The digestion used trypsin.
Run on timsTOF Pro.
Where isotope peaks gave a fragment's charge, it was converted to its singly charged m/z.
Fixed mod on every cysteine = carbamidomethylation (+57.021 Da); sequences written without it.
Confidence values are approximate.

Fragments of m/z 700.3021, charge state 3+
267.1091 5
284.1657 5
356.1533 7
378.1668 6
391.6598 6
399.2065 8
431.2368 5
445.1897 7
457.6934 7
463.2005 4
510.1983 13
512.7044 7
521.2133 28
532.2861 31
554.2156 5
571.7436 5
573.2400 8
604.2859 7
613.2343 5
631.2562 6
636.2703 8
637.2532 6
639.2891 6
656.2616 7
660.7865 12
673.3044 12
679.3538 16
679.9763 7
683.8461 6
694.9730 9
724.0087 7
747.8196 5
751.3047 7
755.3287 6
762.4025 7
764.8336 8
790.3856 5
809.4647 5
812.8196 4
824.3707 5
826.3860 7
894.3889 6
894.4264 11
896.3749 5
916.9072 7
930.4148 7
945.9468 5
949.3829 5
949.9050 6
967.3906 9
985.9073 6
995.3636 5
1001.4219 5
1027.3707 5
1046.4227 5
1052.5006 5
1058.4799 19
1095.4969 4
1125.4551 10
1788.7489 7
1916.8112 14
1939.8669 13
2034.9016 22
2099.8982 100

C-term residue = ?
That is lysine (K).

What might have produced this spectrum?
PSQMEHAMETMM(+15.99)FTFHK, very strong, 98%

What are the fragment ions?
y3 at 431.2368 | y4 at 532.2861 | y5 at 679.3538 | y6 at 826.3860 | y8 at 1058.4799 | y16++ at 1001.4219 | b5 at 573.2400 | b9++ at 521.2133 | b10++ at 571.7436 | b11++ at 637.2532 | y12-NH3++ at 755.3287 | y15-NH3++ at 949.3829 | b9-NH3++ at 512.7044 | b10-NH3 at 1125.4551

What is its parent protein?
Protein S100-A10 (S100A10, P60903), residues 2 to 18.

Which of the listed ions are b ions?
b5, b9, b10 and b11.